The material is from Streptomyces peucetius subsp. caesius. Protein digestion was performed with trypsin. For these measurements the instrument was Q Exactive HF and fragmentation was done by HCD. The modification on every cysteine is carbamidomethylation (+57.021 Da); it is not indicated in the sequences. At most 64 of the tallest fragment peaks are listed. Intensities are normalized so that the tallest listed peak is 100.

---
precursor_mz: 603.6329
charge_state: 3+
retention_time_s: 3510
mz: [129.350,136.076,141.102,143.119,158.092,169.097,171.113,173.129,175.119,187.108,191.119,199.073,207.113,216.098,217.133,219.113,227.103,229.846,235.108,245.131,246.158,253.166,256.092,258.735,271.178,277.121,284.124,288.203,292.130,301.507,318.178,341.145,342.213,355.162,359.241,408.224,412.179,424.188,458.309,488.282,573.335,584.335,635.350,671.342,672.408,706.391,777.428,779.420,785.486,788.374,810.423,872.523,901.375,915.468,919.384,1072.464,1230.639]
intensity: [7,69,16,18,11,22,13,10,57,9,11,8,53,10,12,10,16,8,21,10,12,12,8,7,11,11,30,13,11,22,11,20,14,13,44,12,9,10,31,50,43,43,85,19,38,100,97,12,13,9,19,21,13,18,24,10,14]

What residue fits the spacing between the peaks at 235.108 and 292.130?
Measured gap 57.022 versus residue mass 57.021: a match to glycine (G).

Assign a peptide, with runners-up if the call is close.
* AYGESAPADGLAAFEALR | 99%

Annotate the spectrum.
[(136.076, "Y immonium"), (141.102, "internal AP-CO"), (143.119, "internal GL-CO"), (158.092, "y1-NH3"), (169.097, "internal AP"), (171.113, "internal GL"), (175.119, "y1"), (191.119, "internal AF-CO"), (207.113, "a2"), (219.113, "internal AF"), (235.108, "b2"), (271.178, "y2-NH3"), (277.121, "internal FE"), (284.124, "internal PAD"), (288.203, "y2"), (292.130, "b3"), (318.178, "y5(2+)"), (341.145, "internal PADG"), (342.213, "y3-NH3"), (355.162, "internal APAD"), (359.241, "y3"), (488.282, "y4"), (635.350, "y5"), (706.391, "y6"), (777.428, "y7"), (901.375, "b10-H2O"), (919.384, "b10"), (1230.639, "y12")]
Likely co-fragmented peptide: LRWQPEQSLVDVLAR [z=3] - y2 246.158, y4 458.309, y5 573.335, b4 584.335, y6 672.408, y7 785.486, b6 810.423, y8 872.523